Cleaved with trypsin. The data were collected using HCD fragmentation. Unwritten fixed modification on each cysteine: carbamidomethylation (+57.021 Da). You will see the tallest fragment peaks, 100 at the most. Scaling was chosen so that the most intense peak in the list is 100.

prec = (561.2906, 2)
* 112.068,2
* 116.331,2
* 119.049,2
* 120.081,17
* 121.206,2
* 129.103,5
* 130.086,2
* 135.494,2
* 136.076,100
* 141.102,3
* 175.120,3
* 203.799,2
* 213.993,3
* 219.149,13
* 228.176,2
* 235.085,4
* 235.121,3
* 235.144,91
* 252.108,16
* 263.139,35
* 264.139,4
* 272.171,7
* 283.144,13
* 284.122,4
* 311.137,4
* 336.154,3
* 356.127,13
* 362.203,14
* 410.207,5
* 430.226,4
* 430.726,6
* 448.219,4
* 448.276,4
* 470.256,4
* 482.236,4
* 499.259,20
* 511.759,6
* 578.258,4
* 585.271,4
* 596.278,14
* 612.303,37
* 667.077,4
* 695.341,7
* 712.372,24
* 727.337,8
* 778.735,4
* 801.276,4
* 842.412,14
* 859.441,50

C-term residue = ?
K, lysine.

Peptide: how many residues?
It has 9 residues.

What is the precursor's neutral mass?
A neutral mass of 1120.567 Da follows from (m/z − 1.00728) × 2.

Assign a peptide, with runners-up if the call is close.
VYFVNHNTK (confident)

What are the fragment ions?
y3+ 362.203; y4+ 499.259; y6+ 712.372; y7+ 859.441; y7++ 430.226; y8++ 511.759; b2+ 263.139; b3+ 410.207; y1-H2O+ 129.103; y1-NH3+ 130.086; y4-NH3+ 482.236; y5-NH3+ 596.278; y6-NH3+ 695.341; y7-NH3+ 842.412; a2+ 235.144; internal-NH 252.108; internal-YF-CO 283.144; internal-YF 311.137; imm F 120.081; imm Y 136.076